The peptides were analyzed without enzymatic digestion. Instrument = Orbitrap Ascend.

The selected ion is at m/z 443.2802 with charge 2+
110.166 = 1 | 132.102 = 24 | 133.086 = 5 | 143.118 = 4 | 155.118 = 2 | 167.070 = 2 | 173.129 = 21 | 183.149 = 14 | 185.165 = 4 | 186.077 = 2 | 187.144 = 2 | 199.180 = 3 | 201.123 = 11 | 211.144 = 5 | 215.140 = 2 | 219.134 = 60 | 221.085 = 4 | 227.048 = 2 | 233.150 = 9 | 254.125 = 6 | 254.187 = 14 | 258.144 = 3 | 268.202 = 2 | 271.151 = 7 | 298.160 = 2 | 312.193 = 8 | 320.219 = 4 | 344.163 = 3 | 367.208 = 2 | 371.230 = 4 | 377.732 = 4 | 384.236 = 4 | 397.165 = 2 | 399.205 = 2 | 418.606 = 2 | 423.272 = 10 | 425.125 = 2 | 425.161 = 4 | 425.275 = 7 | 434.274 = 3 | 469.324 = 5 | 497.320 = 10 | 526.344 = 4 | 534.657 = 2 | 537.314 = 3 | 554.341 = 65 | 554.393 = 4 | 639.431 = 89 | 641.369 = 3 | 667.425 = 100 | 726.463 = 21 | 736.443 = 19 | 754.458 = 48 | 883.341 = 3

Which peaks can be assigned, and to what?
y1 (132.102); y2-H2O (201.123); y2 (219.134); b2-NH3 (254.125); internal-GIS (258.144); b2 (271.151); b3-NH3 (367.208); y4-H2O (371.230); b7 2+ (377.732); b3 (384.236); p-H2O 2+ (434.274); a4 (469.324); b4 (497.320); a5 (526.344); b5-NH3 (537.314); b5 (554.341); a6 (639.431); b6 (667.425); a7 (726.463); b7-H2O (736.443); b7 (754.458)

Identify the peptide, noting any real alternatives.
NRLLGISL
How sure: confident, 99%
Close rivals: none

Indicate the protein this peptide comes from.
Mitochondrial intermediate peptidase (MIPEP, Q99797), residues 395 to 402.

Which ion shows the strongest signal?
The peak at m/z 667.425 is assigned to b6, which represents the first 6 residues (NRLLGI), charge 1+.

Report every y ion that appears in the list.
y1 and y2.

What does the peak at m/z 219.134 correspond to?
The annotation at m/z 219.134 is y2, which stands for the last 2 residues (SL), charge 1+.